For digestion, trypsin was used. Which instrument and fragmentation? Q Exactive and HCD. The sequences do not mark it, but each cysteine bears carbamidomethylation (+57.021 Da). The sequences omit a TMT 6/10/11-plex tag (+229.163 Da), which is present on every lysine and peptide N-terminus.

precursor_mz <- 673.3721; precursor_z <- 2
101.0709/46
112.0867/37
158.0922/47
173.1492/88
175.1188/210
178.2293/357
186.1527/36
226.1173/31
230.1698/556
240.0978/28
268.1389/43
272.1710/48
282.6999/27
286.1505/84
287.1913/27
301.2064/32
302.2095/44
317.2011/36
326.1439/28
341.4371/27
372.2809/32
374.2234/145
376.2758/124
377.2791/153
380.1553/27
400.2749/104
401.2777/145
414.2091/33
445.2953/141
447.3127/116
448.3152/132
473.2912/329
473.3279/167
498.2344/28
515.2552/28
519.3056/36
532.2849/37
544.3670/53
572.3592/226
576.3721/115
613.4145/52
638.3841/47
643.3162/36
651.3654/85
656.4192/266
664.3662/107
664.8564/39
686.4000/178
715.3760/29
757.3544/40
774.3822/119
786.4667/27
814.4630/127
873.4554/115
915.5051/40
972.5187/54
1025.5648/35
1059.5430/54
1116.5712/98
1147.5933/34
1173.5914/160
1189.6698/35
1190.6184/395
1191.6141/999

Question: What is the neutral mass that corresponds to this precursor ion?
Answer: Computed: 1344.730 Da. Method: (m/z − 1.00728) × 2.

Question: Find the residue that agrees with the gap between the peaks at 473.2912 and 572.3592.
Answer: The gap is 99.0680, which matches valine (V), residue mass 99.0684.

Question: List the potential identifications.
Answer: GSVVNQTQQR
Estimated confidence: 99%

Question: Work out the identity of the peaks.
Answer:
- 175.1188: y1
- 532.2849: y4
- 774.3822: y6
- 873.4554: y7
- 972.5187: y8
- 1059.5430: y9
- 287.1913: b1
- 374.2234: b2
- 473.2912: b3
- 572.3592: b4
- 686.4000: b5
- 814.4630: b6
- 915.5051: b7
- 158.0922: y1-NH3
- 286.1505: y2-NH3
- 414.2091: y3-NH3
- 515.2552: y4-NH3
- 643.3162: y5-NH3
- 757.3544: y6-NH3
- 1025.5648: b8-H2O
- 445.2953: a3
- 544.3670: a4
- 786.4667: a6
- 664.3662: precursor-H2O++
- 664.8564: precursor-NH3++
- 101.0709: immonium Q
- 112.0867: immonium R-NH3
- 230.1698: whole tag

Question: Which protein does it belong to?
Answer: EF-hand calcium binding domain 5 (Efcab5, A0ABK0M1Z0), residues 619 to 628.

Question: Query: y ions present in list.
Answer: y1, y4, y6, y7, y8 and y9.

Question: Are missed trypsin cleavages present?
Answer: It has none.

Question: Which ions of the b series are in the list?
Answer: b1, b2, b3, b4, b5, b6 and b7.